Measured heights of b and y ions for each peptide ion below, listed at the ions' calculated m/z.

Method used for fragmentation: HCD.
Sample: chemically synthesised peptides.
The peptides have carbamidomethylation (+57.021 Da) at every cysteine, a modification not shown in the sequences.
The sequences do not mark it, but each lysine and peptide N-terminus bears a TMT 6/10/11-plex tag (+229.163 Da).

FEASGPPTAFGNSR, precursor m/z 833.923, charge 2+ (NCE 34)
175.119		280 y1
262.151		100 y2
376.194		30 y3
377.239		629 b1
425.214		10 y8(2+)
433.215		170 y4
473.741		60 y9(2+)
506.281		999 b2
577.318		539 b3
580.284		140 y5
581.286		30 y12(2+)
651.321		120 y6
664.350		509 b4
721.372		849 b5
752.369		40 y7
818.425		140 b6
849.421		150 y8
915.477		10 b7
946.474		490 y9
1003.496		380 y10
1016.525		140 b8
1087.562		200 b9
1090.528		440 y11
1161.565		519 y12
1234.631		130 b10
1290.607		400 y13
1291.652		210 b11
1405.695		30 b12
1492.727		90 b13

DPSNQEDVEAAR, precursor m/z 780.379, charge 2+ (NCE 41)
175.119		430 y1
246.156		60 y2
317.193		320 y3
345.197		999 b1
442.250		40 b2
446.236		70 y4
529.282		120 b3
545.304		639 y5
643.325		170 b4
660.331		160 y6
789.374		60 y7
900.426		90 b6
917.432		50 y8
1015.453		340 b7
1031.475		50 y9
1114.521		40 b8
1118.507		70 y10
1215.560		829 y11
1243.564		50 b9
1314.601		20 b10

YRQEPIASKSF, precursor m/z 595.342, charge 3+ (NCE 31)
166.086		40 y1
253.118		54 y2
275.171		95 b2(2+)
339.200		95 b3(2+)
393.234		27 b1
403.722		999 b4(2+)
452.248		175 b5(2+)
489.795		95 y7(2+)
508.790		297 b6(2+)
544.309		162 b7(2+)
549.335		54 b2
587.825		108 b8(2+)
610.376		135 y3
677.393		13 b3
696.396		40 y10(2+)
697.408		432 y4
766.453		67 b9(2+)
768.445		770 y5
806.436		203 b4
881.529		122 y6
978.582		823 y7
1016.573		54 b6
1087.610		54 b7
1107.625		40 y8
1174.642		27 b8

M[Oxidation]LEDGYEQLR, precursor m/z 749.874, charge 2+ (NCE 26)
175.119		320 y1
377.206		150 b1
416.262		210 y3
490.290		60 b2
619.332		130 b3
734.359		519 b4
765.389		999 y6
791.381		70 b5
880.416		150 y7
954.444		100 b6
1009.458		130 y8
1083.487		190 b7
1122.543		200 y9
1211.545		100 b8
1324.629		120 b9

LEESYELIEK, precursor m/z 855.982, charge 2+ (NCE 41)
343.254		589 b1
376.276		599 y1
472.297		679 b2
505.318		450 y2
601.339		579 b3
618.402		240 y3
688.371		619 b4
731.486		180 y4
851.435		370 b5
860.529		90 y5
980.477		999 b6
1023.592		40 y6
1093.562		290 b7
1110.624		50 y7
1206.646		80 b8
1239.667		20 y8
1335.688		40 b9
1368.710		20 y9

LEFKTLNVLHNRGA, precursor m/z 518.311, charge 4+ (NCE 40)
277.643		200 y5(2+)
303.178		50 y3
334.185		50 y6(2+)
343.254		70 b1
417.220		230 y4
472.297		160 b2
488.815		460 b4(2+)
539.339		519 b5(2+)
554.279		669 y5
595.881		300 b6(2+)
619.365		40 b3
652.903		999 b7(2+)
667.363		270 y6
702.437		150 b8(2+)
758.979		30 b9(2+)
766.432		80 y7
880.475		90 y8

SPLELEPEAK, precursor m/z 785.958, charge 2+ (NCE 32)
317.202		519 b1
376.276		190 y1
447.313		240 y2
527.339		100 b3
576.355		40 y3
627.861		50 y9(2+)
656.382		340 b4
673.408		999 y4
769.466		210 b5
802.451		180 y5
898.508		480 b6
915.535		190 y6
995.561		10 b7
1044.578		90 y7
1124.604		80 b8
1157.661		30 y8
1195.641		50 b9
1254.714		350 y9

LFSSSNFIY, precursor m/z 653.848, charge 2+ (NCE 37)
182.081		40 y1
295.165		40 y2
343.254		80 b1
490.323		110 b2
577.355		120 b3
664.387		130 b4
751.419		220 b5
865.462		999 b6
1012.530		240 b7